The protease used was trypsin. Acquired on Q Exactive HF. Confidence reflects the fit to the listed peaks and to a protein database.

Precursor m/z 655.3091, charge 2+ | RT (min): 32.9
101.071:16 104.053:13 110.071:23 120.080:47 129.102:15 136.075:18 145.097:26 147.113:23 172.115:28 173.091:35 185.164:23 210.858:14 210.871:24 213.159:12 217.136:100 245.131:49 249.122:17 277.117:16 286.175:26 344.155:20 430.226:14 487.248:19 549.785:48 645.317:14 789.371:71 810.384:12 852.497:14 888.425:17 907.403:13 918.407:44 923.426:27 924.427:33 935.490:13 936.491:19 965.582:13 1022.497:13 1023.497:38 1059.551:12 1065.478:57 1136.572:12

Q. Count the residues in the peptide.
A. 13 amino acid residues.

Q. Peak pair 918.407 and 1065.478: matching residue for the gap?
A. Subtraction gives 147.071, which matches the residue mass of phenylalanine (F) (147.068).

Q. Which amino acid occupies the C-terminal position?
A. Lysine, written K.

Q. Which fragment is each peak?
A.
104.053	immonium M
120.080	immonium F
129.102	y1-H2O
147.113	y1
217.136	a2
245.131	b2
249.122	internal-FE-CO
277.117	internal-FE
430.226	y4
487.248	y5
645.317	y7
789.371	y9
918.407	y10
1065.478	y11

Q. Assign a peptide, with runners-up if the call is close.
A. MLFEGSGTGPGEK
Confidence in the match: 99%